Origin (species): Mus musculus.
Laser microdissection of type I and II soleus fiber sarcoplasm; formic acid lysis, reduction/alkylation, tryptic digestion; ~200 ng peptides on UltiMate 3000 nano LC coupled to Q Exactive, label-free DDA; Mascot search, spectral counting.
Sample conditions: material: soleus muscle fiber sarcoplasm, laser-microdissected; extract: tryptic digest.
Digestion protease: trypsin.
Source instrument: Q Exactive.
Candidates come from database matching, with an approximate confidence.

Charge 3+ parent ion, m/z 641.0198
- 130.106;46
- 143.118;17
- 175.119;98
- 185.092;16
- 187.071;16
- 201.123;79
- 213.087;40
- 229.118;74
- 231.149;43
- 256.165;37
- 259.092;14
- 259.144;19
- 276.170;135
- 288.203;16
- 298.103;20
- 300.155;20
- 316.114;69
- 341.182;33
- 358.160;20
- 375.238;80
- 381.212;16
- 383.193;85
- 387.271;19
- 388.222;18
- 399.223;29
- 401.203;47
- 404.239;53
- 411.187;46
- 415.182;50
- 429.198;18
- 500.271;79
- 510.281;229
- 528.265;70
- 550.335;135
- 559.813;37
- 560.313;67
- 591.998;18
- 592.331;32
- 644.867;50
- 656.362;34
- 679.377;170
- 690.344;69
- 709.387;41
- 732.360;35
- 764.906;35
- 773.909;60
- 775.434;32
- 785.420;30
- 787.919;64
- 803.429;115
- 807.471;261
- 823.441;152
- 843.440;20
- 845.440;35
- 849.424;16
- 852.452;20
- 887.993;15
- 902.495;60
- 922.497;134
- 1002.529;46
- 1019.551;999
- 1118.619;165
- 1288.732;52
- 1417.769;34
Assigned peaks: 175.119 = y1, 185.092 = int(PD-CO), 187.071 = int(EG), 201.123 = int(VE-CO), 213.087 = int(PD), 229.118 = int(VE), 259.092 = int(EE), 259.144 = b2-NH3, 276.170 = b2, 288.203 = y2, 298.103 = int(EEG-H2O), 300.155 = int(EGI), 316.114 = int(EEG), 341.182 = int(PDK), 358.160 = int(VEE), 375.238 = b3, 387.271 = y3, 399.223 = int(EGIV), 404.239 = y6++, 415.182 = int(VEEG), 429.198 = int(EEGI), 510.281 = y8++, 550.335 = y4, 559.813 = y9++, 591.998 = y15+++, 592.331 = y15+++ iso1, 644.867 = y11++, 679.377 = y5, 690.344 = b6, 709.387 = y12++, 732.360 = int(PDKEYV), 764.906 = y13-H2O++, 773.909 = y13++, 775.434 = a7, 785.420 = b7-H2O, 803.429 = b7, 807.471 = y6, 823.441 = y14++, 902.495 = b8, 922.497 = y7, 1002.529 = y8-NH3, 1019.551 = y8, 1118.619 = y9, 1288.732 = y11, 1417.769 = y12
Possible peptides:
1. FKVEEGIVPDKEYVLR (0.99)
Modified residues: none
Error: +1.0 ppm
Share of listed intensity explained: 83%
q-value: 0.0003
Source protein: Titin (Ttn, A2ASS6)
Protein positions: 16133-16148
Species: Mus musculus
Precursor neutral mass: 1920.038 Da
Residues whose order the peaks leave open: none